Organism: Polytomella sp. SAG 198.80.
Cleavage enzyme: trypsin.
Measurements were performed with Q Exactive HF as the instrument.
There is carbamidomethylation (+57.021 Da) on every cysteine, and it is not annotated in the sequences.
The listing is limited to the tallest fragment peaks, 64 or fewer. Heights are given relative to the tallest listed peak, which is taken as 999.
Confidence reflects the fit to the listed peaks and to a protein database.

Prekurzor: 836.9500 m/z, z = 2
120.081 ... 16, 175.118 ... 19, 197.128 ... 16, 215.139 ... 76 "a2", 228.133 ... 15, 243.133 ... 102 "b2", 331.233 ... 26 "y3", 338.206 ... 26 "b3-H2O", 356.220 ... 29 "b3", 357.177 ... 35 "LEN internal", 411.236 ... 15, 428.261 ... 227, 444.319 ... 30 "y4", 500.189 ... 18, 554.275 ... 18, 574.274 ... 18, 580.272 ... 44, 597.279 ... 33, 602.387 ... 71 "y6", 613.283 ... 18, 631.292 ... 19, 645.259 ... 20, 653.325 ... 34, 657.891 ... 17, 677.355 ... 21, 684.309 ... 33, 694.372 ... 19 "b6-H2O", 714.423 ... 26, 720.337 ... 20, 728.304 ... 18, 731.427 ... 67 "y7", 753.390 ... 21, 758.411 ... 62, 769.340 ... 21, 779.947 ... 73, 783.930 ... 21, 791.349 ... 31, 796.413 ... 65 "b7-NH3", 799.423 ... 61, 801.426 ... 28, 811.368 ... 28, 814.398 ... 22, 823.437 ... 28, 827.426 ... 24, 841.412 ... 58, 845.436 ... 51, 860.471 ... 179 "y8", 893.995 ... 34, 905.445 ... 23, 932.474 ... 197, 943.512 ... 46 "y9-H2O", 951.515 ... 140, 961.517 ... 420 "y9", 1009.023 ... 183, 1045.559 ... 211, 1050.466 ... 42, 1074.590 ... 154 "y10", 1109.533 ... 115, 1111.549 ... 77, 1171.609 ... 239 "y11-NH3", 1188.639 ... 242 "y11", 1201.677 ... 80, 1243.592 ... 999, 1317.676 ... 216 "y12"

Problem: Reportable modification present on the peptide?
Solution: No, none to report.

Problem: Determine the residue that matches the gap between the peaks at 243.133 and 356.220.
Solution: A gap of 113.087 fits leucine or isoleucine (L/I), residue mass 113.084.

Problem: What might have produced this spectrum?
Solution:
1. ELLENLTEESALALK (almost certain)

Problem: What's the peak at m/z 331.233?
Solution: Assignment for m/z 331.233: y3, i.e. the last 3 residues (ALK), charge 1+.

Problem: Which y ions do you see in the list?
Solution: y3, y4, y6, y7, y8, y9, y10, y11 and y12.

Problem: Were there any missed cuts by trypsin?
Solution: It has none.